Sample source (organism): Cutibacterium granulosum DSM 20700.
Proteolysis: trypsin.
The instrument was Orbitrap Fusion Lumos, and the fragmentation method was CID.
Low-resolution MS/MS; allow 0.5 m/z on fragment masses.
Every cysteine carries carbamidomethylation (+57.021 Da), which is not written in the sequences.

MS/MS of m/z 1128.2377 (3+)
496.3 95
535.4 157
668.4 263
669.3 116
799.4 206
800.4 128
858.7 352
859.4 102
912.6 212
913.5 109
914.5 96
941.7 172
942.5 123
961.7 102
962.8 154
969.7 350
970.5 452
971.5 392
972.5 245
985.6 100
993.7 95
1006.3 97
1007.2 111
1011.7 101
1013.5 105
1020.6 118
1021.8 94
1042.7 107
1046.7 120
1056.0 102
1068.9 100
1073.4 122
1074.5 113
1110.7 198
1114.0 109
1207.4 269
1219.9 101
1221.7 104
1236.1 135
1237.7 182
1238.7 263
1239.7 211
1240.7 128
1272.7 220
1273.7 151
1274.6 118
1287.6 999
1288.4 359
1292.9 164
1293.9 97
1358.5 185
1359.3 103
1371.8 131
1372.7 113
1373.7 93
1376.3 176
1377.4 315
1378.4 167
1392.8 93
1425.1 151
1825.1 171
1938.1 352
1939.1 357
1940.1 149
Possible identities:
* KDAGYPPLVTPSSQIVGTQAVFN[Deamidated]VLMGN[Deamidated]GEYK: 0.65
* KDAGYPPLVTPSSQIVGTQ[Deamidated]AVFNVLMGN[Deamidated]GEYK: 0.10
* KDAGYPPLVTPSSQ[Deamidated]IVGTQAVFNVLMGN[Deamidated]GEYK: 0.10
* none of these: 0.15
Protein: Oxaloacetate decarboxylase (H641_04583, U1FCV3)
Protein positions: 331-362
Assignments (best match):
- 970.5: b19 2+
- 668.4: y6
- 912.6: y8
- 799.4: y7
- 1358.5: b26 2+
- 1376.3: y26 2+
- 941.7: b9
- 1292.9: b25 2+
- 535.4: b5
- 1425.1: y27 2+
- 1236.1: b24 2+
- 800.4: y7 isotope
- 942.5: b9 isotope
- 1046.7: b21-H2O 2+
- 669.3: y6 isotope
- 913.5: y8 isotope
- 1042.7: b10
- 1221.7: y23 2+
- 961.7: b19-H2O 2+
- 1056.0: b21 2+
- 1011.7: y9
- 1006.3: b20 2+
- 496.3: y4